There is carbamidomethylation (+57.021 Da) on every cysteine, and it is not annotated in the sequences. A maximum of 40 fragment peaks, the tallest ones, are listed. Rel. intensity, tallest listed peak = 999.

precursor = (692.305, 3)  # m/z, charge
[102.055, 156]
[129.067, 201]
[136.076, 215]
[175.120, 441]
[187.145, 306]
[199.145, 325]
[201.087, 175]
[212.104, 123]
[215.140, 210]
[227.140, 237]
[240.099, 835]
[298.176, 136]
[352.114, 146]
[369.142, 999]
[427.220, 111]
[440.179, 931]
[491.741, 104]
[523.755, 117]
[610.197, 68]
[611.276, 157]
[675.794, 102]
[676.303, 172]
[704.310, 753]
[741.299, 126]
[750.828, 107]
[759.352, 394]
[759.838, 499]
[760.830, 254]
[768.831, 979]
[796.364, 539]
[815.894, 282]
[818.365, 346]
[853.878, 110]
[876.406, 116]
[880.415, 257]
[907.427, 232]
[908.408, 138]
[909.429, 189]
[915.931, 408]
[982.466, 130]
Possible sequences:
1. [-17.0265]-QQEAVEGGCSHLGQSYADR (99%)
Chemical formula: C84H127N27O33S
Share of listed intensity explained: 59%
Species: Homo sapiens
Precursor neutral mass: 2073.893 Da
Marked peaks:
102.055,Imm-E
136.076,Imm-Y
175.120,y1
201.087,int EA
212.104,a2
240.099,b2
352.114,b3-17
369.142,b3
440.179,b4
523.755,y9^2+
611.276,y5
675.794,y12^2+
704.310,y13^2+
768.831,y14^2+
796.364,y7
818.365,y15^2+
853.878,y16^2+

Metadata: The sample material stems from Homo sapiens. MS/MS fragmentation: HCD.